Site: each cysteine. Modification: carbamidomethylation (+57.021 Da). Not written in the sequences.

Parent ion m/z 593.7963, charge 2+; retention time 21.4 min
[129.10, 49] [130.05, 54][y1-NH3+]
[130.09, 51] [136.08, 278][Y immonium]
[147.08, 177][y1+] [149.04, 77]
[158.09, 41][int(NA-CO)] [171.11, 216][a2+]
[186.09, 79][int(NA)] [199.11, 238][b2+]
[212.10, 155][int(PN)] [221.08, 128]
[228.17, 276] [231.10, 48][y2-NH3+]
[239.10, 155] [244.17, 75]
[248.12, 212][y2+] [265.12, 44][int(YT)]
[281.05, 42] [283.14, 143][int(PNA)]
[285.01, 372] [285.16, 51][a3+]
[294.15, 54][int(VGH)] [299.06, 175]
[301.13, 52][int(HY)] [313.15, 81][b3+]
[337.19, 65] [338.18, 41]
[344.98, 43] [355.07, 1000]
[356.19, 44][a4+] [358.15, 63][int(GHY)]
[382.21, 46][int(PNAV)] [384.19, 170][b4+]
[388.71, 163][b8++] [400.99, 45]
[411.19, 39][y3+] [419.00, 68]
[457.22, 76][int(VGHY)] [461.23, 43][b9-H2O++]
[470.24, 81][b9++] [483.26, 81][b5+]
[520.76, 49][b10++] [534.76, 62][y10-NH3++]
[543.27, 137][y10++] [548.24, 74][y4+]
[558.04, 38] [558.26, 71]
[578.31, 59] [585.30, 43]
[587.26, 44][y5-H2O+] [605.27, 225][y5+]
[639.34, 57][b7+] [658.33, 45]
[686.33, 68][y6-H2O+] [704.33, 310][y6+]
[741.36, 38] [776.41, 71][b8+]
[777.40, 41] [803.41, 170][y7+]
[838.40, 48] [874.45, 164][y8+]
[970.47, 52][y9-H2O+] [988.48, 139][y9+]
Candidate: TPNAVVGHYTQ (0.99)
Elemental formula: C52H79N15O17
Bonds covered: 10 of 10
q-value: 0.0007
Termini: one end was not made by the enzyme

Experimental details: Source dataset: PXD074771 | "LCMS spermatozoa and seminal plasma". The analysed material came from Equus caballus. Sample details: material: spermatozoa (semen pellet). The protease here was trypsin. MS/MS on Q Exactive HF, fragmentation by HCD.